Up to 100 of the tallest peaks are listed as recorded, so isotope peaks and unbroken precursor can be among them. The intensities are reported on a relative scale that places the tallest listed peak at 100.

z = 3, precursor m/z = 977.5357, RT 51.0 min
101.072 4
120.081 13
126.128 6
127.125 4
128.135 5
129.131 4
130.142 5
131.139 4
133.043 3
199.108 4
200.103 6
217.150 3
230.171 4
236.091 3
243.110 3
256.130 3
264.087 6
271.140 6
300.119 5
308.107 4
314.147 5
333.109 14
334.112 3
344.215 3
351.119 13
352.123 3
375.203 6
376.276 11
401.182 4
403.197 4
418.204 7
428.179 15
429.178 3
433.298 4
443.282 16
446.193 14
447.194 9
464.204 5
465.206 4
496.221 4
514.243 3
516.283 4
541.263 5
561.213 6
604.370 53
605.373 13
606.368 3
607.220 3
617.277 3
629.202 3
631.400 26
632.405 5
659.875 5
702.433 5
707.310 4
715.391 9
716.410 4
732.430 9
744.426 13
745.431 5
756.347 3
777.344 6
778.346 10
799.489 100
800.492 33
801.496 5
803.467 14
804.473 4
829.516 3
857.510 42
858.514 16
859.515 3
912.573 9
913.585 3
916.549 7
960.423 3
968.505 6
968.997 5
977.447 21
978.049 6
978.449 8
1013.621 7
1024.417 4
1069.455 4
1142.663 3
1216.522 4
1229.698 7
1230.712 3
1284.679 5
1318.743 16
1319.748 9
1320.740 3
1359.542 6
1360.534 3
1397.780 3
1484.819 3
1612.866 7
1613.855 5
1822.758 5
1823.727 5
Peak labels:
y_1	376.28
y_3	604.37
y_4	732.43
y_5	803.47
y_6	916.55
y_10	1318.74
y_10^2+	659.88
b_1	344.22
b_2	443.28
b_5	744.43
b_6	857.51
b_10	1284.68
b_13	1612.87
a_6	829.52
int. PTG	256.13
int. PTGF	403.20
int. PTND	428.18
int. PTGFL	516.28
int. PTNDL	541.26
imm(Q)	101.07
imm(F)	120.08
cleaved tag	230.17
reporter ion	126.13
reporter ion	127.13
reporter ion	128.14
reporter ion	129.13
reporter ion	130.14
reporter ion	131.14
int. PTND iso1	429.18
y_3 iso1	605.37
b_5 iso1	745.43
y_5 iso1	804.47
b_6 iso1	858.51
b_6 iso2	859.52
y_10 iso1	1319.75
y_10 iso2	1320.74
Candidate peptides:
- [TMT6plex]-NVPGFLPTNDLSQPTGFLAQPMK[TMT6plex] (prob. 0.99)
PTMs: a TMT 6/10/11-plex tag on the N-terminus and a TMT 6/10/11-plex tag on K23
Backbone bonds with an ion: 11 of 22
Protein match: CCR4-NOT transcription complex, subunit 1 (Cnot1, G3V7M0)
Protein positions: 1578-1600
Species: Rattus norvegicus

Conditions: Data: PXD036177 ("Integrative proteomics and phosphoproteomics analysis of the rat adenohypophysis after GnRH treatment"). Material from Rattus norvegicus was analysed. The study asks how gonadotropin-releasing hormone (GnRH) stimulation changes protein abundance and protein phosphorylation in the rat adenohypophysis, in relation to FSH synthesis and secretion. Male rats received a GnRH analog (gonadorelin) or served as negative controls, three pooled replicates per group. Samples were TMT-labelled, combined, fractionated by high-pH HPLC and analysed for the proteome and an IMAC-enriched phosphoproteome. Sample details: material: adenohypophysis; multiplexed conditions: negative control and GnRH (gonadorelin) treated. Peptides were produced with trypsin as the protease. Note that the data were acquired on Q Exactive HF with HCD fragmentation.